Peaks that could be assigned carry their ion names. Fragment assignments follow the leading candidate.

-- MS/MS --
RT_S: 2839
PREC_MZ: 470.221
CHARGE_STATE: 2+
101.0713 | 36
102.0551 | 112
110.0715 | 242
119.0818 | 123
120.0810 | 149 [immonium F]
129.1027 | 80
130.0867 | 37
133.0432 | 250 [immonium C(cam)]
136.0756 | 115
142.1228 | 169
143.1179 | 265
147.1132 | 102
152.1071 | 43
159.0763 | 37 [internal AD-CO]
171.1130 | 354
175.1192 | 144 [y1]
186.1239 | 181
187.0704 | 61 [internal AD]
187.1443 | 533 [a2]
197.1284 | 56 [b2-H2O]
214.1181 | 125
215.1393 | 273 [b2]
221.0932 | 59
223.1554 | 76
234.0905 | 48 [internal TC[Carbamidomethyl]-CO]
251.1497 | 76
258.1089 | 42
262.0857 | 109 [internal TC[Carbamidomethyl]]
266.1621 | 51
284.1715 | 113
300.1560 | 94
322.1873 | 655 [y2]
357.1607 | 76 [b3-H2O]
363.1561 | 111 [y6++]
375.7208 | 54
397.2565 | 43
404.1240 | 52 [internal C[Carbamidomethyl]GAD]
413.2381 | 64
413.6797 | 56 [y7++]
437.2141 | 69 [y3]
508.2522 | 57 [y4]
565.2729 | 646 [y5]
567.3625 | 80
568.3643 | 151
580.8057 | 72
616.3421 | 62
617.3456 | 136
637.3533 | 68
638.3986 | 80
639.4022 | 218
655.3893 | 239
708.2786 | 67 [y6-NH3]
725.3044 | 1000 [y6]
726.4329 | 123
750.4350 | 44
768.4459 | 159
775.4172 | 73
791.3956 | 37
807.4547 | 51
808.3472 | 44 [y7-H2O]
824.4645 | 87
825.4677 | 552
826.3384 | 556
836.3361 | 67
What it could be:
* ITC[Carbamidomethyl]GADFR (confidence 0.99)
Theoretical neutral mass: 938.4280 Da
Explained intensity: 45%
Cleavages seen: 7 of 7
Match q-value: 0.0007
Measured neutral mass: 938.427 Da
Order not shown by the fragments: none
Looks chimeric with: LGEAGLLHK (2+), giving y1 147.1132, b2 171.1130, y2 284.1715, b3 300.1560, y3 397.2565, y5 567.3625, y6 638.3986, y8 824.4645

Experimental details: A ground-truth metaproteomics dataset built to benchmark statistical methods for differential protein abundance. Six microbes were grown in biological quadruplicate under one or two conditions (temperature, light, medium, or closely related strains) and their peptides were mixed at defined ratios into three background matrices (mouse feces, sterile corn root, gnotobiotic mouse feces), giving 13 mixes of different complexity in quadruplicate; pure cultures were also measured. Peptides were produced with trypsin as the protease. Instrument and fragmentation method: Orbitrap Exploris 480, HCD.